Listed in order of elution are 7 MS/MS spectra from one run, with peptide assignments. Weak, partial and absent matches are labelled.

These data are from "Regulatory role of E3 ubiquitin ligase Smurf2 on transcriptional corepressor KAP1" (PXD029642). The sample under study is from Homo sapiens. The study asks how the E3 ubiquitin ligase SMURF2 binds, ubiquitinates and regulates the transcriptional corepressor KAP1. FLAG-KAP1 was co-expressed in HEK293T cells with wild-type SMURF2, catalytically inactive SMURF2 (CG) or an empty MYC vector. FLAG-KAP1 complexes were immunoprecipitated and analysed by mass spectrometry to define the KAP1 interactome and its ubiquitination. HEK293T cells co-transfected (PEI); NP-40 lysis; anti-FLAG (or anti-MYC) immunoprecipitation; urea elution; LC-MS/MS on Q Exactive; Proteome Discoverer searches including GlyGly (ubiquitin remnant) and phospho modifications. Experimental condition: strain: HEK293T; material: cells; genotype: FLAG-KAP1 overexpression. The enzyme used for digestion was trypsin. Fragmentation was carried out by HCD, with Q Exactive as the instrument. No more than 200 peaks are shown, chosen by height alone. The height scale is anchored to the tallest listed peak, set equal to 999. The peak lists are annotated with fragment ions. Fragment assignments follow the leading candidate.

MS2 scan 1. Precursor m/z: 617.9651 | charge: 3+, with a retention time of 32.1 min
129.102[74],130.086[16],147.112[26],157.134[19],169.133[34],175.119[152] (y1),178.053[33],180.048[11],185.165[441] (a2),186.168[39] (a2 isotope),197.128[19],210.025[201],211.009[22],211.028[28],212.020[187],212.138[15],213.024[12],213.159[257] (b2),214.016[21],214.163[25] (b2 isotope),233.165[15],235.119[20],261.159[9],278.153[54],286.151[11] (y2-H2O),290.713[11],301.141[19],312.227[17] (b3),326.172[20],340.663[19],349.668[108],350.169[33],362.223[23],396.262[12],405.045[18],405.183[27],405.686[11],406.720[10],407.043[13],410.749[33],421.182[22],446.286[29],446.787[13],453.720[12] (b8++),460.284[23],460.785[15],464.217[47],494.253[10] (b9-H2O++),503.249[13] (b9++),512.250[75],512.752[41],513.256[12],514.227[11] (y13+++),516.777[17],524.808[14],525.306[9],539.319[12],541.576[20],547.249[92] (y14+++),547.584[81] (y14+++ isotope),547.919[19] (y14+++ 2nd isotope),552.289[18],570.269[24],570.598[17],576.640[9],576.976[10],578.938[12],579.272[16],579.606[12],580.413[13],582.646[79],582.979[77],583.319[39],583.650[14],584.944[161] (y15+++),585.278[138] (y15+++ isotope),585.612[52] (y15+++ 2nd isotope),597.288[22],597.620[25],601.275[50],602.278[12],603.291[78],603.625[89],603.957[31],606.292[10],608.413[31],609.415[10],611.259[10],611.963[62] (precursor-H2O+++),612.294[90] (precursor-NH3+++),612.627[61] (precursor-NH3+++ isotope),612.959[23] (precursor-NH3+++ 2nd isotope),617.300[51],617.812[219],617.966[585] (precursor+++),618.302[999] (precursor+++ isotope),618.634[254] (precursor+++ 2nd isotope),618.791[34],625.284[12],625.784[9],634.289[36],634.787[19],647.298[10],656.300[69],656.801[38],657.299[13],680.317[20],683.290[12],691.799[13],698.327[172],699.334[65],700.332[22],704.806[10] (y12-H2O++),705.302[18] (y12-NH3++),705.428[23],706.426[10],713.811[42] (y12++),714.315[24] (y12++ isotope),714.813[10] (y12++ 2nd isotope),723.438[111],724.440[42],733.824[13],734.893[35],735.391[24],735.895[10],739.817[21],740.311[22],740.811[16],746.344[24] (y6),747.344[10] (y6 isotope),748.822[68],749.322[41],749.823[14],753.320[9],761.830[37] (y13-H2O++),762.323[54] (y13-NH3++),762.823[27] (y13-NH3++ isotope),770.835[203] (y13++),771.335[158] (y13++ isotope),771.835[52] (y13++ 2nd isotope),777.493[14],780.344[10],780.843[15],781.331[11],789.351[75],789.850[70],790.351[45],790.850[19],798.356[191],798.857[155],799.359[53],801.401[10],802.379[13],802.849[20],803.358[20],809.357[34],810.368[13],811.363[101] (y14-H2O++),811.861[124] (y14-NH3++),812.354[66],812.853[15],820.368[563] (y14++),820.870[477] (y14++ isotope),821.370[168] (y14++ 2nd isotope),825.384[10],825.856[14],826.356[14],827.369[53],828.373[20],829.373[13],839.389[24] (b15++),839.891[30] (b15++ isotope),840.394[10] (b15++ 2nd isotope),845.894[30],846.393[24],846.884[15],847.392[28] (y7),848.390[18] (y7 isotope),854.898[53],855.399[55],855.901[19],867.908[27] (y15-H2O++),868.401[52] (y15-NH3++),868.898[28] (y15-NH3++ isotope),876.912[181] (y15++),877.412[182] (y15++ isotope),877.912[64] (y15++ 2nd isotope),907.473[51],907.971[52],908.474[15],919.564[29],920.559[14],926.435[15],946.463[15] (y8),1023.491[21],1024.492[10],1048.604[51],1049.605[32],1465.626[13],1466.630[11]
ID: VLVNDAQKVTEGQQER and a calcium ion in place of two protons (+37.947 Da), position not fixed by the fragments (90%)

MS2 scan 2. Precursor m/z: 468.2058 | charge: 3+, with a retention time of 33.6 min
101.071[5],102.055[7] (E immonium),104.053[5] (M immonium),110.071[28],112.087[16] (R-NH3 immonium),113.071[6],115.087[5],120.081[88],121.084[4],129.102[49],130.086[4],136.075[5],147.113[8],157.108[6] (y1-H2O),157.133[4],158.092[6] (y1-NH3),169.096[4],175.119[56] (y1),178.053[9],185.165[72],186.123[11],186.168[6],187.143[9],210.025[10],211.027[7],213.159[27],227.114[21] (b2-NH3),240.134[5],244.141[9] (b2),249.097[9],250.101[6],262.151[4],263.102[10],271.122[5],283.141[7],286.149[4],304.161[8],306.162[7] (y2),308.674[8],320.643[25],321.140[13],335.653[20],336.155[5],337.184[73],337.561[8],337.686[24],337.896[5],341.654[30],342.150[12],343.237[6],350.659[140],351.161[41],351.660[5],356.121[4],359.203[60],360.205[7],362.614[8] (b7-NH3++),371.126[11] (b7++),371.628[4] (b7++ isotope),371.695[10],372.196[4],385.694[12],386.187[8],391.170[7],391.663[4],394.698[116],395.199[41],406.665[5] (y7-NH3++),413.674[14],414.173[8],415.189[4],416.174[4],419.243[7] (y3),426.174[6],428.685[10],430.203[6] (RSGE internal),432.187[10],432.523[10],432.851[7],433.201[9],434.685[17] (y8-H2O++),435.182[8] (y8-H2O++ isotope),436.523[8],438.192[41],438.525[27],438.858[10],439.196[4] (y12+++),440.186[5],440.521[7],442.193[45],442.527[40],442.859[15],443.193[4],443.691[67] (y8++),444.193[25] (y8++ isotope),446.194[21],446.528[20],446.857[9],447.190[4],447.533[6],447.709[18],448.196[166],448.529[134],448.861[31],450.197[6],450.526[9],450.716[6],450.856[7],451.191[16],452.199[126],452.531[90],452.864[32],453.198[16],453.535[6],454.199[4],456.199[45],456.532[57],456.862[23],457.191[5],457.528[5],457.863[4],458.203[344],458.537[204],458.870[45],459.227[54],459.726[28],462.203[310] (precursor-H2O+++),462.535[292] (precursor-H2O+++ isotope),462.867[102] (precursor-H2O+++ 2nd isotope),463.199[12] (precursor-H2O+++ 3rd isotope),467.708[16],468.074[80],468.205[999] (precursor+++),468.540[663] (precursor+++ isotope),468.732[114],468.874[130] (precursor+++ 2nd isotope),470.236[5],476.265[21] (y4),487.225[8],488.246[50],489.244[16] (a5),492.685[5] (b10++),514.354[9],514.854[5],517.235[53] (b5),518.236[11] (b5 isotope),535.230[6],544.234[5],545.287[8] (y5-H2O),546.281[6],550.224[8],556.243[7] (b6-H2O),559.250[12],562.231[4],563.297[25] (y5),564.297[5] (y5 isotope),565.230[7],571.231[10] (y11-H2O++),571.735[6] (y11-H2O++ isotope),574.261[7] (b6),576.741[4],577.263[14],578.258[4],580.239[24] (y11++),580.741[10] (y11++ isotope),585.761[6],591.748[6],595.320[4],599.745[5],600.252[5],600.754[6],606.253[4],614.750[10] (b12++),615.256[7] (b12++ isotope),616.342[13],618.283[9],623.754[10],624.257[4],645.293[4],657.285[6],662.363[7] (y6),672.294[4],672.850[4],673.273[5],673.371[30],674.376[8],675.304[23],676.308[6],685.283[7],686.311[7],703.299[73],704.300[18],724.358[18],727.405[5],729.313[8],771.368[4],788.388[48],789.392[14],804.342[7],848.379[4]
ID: SRSGEGEVSGLMR + a calcium ion in place of two protons (+37.947 Da) (site open) (90%)

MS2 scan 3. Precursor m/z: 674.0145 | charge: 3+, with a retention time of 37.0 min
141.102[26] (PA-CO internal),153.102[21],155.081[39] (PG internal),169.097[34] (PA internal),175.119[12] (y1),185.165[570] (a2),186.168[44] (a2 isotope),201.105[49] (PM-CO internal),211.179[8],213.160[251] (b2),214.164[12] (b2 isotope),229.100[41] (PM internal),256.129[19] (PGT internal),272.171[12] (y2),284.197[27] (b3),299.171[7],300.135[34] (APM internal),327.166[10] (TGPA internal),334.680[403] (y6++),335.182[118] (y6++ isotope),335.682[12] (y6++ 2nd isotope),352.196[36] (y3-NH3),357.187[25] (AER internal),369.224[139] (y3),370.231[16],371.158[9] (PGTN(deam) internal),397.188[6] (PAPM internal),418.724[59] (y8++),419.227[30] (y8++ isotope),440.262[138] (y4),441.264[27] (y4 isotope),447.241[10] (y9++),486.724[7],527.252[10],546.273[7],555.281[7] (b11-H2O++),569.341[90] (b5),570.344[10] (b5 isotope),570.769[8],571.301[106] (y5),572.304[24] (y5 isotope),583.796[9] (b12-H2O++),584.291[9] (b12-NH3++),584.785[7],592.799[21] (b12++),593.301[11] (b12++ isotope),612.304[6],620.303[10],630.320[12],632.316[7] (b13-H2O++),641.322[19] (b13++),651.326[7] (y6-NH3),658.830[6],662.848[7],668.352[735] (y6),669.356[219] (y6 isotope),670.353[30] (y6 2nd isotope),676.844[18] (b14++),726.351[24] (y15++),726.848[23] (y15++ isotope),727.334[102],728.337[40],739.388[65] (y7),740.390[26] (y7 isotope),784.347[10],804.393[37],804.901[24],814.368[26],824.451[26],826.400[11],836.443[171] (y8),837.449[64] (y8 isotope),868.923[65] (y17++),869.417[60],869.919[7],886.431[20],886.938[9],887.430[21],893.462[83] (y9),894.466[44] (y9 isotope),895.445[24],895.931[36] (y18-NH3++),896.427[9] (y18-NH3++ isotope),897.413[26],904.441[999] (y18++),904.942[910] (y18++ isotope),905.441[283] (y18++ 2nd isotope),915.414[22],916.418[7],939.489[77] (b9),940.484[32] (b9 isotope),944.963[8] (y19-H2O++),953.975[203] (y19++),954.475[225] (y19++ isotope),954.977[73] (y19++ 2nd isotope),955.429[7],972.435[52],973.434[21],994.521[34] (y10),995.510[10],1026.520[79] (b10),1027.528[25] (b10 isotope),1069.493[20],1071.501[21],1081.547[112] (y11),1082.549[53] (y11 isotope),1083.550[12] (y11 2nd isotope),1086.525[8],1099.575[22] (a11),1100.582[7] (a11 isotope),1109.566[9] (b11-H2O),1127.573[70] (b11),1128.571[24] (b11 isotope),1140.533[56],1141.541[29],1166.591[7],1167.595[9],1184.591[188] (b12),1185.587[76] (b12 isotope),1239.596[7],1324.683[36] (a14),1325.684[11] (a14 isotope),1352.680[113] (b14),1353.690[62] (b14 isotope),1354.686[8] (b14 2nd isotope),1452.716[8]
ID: IVAERPGTN(deam)STGPAPMAPPR (98%)
Elemental formula: C86H142N26O28S; Explained intensity: 90%; Bonds covered: 15 of 19

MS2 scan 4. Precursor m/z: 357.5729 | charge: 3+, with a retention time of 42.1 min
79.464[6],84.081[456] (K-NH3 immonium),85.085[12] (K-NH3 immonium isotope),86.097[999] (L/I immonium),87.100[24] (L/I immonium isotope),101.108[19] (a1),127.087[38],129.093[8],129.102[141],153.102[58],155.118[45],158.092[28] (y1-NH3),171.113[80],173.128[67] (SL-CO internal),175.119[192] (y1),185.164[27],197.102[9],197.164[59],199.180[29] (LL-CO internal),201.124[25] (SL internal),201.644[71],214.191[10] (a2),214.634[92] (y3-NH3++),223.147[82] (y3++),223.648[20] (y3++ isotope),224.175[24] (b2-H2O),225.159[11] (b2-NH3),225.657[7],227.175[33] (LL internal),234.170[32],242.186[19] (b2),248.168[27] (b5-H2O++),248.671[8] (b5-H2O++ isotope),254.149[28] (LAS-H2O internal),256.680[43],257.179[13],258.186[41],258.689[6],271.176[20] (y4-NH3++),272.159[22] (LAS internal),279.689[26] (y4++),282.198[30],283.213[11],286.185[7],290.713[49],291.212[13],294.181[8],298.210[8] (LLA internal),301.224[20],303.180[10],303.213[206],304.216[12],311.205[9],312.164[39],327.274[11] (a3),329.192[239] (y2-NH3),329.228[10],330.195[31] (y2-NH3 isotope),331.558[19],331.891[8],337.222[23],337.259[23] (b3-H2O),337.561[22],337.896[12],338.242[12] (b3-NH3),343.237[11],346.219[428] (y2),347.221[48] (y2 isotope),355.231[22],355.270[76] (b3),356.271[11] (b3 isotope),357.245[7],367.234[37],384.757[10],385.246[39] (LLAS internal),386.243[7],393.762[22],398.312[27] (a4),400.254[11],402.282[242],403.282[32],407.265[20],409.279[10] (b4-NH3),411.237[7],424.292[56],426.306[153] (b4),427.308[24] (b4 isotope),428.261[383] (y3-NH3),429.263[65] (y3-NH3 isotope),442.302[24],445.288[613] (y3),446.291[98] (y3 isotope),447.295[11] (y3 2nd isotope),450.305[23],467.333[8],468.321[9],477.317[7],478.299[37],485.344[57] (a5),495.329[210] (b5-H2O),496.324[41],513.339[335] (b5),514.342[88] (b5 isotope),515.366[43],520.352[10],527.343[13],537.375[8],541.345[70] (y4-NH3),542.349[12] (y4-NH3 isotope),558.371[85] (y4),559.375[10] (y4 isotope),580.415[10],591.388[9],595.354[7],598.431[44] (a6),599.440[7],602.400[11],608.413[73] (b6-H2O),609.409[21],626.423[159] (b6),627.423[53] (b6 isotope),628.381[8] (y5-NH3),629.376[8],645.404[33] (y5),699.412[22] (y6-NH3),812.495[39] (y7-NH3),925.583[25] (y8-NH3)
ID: KLLASLVK(carb)R (90%)
Elemental formula: C48H91N15O12; Explained intensity: 75%; Bonds covered: 7 of 8

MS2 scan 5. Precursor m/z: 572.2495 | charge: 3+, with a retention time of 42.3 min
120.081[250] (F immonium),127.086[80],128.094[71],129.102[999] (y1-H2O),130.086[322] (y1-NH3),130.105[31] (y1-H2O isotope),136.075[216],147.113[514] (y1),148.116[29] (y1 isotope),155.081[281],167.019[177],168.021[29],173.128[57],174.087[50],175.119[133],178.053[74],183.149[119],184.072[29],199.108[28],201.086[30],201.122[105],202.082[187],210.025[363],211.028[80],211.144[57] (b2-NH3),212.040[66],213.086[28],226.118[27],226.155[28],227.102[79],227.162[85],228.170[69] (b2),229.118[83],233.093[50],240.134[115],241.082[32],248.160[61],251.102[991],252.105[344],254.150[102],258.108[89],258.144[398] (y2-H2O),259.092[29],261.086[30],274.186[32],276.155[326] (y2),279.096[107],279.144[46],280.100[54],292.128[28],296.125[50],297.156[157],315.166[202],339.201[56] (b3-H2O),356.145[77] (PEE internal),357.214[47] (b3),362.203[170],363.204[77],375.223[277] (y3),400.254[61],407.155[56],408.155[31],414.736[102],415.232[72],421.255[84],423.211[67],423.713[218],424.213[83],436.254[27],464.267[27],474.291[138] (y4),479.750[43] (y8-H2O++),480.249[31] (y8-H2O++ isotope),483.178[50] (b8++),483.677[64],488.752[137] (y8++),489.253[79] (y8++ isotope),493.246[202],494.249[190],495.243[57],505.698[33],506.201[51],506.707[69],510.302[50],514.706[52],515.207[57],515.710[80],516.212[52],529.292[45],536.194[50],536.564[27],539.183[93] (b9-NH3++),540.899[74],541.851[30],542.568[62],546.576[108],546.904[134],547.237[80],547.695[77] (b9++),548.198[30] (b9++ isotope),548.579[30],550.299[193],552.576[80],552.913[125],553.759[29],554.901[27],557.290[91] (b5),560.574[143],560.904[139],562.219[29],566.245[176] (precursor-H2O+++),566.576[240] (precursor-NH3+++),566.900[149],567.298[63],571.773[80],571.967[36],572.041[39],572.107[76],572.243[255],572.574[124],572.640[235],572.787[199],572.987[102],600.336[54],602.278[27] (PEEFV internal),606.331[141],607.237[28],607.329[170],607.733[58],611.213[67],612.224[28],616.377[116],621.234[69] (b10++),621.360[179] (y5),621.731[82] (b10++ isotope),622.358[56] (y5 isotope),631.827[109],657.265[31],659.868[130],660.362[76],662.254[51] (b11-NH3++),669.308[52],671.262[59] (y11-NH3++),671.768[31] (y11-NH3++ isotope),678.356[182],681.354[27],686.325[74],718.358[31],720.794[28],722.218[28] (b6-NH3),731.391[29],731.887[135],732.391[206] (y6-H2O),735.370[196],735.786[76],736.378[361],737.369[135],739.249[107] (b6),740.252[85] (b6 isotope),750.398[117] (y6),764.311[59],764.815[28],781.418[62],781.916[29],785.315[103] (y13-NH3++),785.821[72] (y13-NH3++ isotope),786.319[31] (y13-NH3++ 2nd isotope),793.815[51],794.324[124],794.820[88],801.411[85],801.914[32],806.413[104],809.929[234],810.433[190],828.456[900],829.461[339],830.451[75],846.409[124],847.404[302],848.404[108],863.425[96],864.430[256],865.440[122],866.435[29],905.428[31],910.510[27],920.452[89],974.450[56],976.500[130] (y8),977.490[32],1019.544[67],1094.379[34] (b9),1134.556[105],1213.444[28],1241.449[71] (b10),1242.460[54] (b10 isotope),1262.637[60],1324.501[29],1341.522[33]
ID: KVEEAEPEEFVVEK with an iron(III) ion in place of three protons (+52.911 Da); the site is not settled (90%)

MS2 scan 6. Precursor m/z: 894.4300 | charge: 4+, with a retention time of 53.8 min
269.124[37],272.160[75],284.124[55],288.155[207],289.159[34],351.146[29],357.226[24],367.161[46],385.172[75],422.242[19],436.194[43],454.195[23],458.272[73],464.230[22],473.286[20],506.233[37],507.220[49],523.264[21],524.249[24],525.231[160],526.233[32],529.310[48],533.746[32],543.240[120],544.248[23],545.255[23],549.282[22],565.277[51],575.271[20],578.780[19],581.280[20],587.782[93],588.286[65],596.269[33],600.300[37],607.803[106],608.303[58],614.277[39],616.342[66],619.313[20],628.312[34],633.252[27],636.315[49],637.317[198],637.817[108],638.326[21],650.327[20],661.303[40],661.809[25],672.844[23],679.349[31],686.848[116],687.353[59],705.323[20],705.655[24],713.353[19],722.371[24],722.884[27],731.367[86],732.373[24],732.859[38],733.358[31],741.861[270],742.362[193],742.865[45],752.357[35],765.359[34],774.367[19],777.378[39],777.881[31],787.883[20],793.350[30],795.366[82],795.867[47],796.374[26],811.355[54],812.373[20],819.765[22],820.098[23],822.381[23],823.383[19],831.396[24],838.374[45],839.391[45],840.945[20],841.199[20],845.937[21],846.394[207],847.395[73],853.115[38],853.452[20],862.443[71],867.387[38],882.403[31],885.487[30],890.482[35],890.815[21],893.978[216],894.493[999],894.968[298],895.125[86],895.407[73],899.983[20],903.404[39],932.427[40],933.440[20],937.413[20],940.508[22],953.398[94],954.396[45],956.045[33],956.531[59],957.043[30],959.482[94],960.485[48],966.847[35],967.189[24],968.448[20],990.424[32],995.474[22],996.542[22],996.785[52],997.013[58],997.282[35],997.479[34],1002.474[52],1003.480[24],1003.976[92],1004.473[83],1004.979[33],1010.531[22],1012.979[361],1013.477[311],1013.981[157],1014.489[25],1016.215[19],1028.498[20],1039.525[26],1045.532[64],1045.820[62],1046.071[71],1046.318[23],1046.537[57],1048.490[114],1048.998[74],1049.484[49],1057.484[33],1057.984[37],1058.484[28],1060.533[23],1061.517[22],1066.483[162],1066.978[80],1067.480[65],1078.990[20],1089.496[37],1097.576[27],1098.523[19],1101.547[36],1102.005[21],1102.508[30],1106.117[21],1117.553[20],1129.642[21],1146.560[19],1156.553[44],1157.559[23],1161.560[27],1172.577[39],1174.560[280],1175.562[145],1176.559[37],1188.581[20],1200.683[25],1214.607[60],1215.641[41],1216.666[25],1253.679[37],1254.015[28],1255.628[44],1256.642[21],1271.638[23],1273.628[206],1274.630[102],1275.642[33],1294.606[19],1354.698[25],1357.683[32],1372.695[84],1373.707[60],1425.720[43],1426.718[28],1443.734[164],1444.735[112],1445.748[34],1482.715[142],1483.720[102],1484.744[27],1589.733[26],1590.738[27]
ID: unidentified

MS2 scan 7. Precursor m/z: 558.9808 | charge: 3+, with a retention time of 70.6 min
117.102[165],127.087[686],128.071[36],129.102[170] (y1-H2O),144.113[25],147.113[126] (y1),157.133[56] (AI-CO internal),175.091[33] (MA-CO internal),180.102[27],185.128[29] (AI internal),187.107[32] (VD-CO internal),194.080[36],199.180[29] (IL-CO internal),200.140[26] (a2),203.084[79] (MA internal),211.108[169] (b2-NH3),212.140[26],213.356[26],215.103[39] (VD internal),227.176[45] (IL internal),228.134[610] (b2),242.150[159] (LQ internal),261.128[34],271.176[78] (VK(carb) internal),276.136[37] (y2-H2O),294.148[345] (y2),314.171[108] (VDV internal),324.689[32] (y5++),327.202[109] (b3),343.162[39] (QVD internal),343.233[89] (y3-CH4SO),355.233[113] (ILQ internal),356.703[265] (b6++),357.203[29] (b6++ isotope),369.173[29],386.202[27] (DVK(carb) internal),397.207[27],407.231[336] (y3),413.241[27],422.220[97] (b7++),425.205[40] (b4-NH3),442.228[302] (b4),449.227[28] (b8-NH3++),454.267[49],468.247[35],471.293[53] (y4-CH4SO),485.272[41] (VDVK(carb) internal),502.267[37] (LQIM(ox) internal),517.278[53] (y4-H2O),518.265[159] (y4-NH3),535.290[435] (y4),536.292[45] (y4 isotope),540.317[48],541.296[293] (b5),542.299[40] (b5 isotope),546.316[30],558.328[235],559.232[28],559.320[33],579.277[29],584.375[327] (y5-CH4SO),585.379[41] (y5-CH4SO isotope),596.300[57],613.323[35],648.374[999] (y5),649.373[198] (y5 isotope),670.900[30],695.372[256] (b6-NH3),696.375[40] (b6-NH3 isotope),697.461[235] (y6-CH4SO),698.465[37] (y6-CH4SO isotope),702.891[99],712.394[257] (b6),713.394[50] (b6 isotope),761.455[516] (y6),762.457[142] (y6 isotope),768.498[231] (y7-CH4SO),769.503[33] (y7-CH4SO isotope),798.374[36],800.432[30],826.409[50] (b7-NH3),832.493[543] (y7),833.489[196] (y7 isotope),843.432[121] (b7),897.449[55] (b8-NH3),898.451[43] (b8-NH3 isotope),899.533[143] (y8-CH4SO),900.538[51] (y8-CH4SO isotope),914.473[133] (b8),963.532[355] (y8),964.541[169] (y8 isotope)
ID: VQVDVK(carb)MAILQIM(ox)K (90%)
Elemental formula: C73H131N19O21S2; Explained intensity: 84%; Bonds covered: 12 of 13